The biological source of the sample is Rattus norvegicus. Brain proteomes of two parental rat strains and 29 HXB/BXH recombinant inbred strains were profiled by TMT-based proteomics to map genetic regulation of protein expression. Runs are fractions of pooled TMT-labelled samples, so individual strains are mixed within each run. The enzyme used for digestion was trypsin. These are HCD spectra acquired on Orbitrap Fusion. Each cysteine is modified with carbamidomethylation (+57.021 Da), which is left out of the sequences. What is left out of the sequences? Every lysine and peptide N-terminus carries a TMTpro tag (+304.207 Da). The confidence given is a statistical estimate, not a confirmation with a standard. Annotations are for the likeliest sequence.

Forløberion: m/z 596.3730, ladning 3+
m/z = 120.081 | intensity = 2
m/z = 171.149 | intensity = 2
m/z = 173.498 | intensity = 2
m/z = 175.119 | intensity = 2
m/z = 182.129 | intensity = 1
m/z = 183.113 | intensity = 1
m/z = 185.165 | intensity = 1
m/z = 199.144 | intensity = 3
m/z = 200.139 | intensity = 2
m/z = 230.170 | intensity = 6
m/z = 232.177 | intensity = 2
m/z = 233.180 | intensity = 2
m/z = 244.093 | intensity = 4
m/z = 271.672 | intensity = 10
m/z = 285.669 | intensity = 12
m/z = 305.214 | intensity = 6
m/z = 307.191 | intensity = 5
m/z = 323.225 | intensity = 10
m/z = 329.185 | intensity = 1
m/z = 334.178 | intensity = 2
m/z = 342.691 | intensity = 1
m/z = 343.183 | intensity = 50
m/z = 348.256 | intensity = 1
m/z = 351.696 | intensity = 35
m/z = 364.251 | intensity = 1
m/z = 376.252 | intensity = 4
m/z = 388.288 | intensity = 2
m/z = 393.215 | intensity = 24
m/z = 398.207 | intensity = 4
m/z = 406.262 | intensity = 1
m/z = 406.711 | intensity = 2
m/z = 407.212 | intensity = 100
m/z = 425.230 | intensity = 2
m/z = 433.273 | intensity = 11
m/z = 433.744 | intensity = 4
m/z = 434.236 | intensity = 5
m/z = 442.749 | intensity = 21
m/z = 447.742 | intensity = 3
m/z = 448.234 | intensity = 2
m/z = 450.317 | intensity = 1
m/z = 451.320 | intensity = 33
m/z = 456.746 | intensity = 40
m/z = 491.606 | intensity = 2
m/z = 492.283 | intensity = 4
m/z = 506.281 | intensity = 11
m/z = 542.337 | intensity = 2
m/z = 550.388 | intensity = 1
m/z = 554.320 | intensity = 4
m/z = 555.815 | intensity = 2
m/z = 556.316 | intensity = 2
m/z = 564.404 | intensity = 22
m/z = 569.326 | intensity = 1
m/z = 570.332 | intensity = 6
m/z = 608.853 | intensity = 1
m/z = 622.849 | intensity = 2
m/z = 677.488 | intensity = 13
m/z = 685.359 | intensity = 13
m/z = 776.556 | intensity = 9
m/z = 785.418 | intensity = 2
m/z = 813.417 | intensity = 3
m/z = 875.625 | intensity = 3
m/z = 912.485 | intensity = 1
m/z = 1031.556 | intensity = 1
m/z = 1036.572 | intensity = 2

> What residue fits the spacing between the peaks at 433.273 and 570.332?
It works out to 137.059, which fits histidine (H) (residue mass 137.059).

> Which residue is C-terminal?
K, lysine.

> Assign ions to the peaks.
| m/z | ion |
|---|---|
| 451.32 | y1+ |
| 564.40 | y2+ |
| 677.49 | y3+ |
| 776.56 | y4+ |
| 875.63 | y5+ |
| 376.25 | b1+ |
| 433.27 | b2+ |
| 570.33 | b3+ |
| 285.67 | b3++ |
| 685.36 | b4+ |
| 343.18 | b4++ |
| 813.42 | b5+ |
| 407.21 | b5++ |
| 912.49 | b6+ |
| 456.75 | b6++ |
| 506.28 | b7++ |
| 555.82 | b8++ |
| 334.18 | b4-H2O++ |
| 398.21 | b5-H2O++ |
| 447.74 | b6-H2O++ |
| 448.23 | b6-NH3++ |
| 348.26 | a1+ |
| 542.34 | a3+ |
| 785.42 | a5+ |
| 171.15 | int VV-CO |
| 199.14 | int VV |
| 244.09 | int DQ |
| 305.21 | tag ion |
| 556.32 | b8++ iso1 |

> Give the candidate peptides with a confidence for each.
- AGHDQVVVLLK, 0.99

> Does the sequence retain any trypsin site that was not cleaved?
None.